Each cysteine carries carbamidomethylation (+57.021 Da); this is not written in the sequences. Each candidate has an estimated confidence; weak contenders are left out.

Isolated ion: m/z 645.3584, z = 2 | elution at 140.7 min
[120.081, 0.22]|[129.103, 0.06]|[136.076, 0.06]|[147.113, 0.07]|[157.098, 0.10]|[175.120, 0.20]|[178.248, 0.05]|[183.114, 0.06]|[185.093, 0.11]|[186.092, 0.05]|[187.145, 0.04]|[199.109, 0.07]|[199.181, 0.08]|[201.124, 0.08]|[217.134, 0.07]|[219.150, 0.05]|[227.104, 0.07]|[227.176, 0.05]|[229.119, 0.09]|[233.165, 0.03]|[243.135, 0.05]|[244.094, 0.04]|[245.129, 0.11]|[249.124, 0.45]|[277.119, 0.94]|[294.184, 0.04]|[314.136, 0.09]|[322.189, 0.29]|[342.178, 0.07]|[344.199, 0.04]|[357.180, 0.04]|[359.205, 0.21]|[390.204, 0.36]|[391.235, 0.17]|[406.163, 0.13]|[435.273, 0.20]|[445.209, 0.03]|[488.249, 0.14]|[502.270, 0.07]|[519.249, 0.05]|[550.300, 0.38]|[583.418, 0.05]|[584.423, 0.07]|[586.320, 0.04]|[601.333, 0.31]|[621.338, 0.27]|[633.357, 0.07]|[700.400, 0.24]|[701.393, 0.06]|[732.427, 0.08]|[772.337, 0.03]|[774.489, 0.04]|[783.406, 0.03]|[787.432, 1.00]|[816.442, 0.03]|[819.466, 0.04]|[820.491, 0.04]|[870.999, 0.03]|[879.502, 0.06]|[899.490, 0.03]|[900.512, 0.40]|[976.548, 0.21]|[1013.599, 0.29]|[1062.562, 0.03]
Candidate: FELISVLEPSR
Est. probability: 99%
Next best: none
Mods: none
Chemical formula: C59H96N14O18
Theoretical neutral mass: 1288.7027 Da
Error: -0.4 ppm
Cleavages seen: 8 of 10
Source protein: Large ribosomal subunit protein mL45 (mrpl-45, Q95Y71)
Protein positions: 222-232
Observed mass: 1288.702 Da
Order not fixed by the main ion series: F1-E2, P9-S10
Annotated peaks:
120.081	imm F
157.098	int(PS-CO)
175.120	y1+
183.114	int(IS-H2O)
185.093	int(PS)
199.109	int(EP-CO)
199.181	int(LI-CO)
201.124	int(IS)
227.104	int(EP)
227.176	int(LI)
243.135	int(EL)
249.124	a2+
277.119	b2+
314.136	int(EPS)
342.178	y3-NH3+
359.205	y3+
390.204	b3+
488.249	y4+
601.333	y5+
700.400	y6+
787.432	y7+
900.512	y8+
1013.599	y9+

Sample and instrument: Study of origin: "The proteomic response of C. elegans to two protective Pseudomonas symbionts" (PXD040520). The sample material stems from Caenorhabditis elegans. The sample: material: whole body; genotype: wild type; treatment: Pseudomonas lurida MYb11; time: 12 h post L4 (young adult); medium: peptone-free medium plates. The digestion used trypsin. Spectra were acquired by HCD fragmentation; the instrument was Orbitrap Fusion Lumos.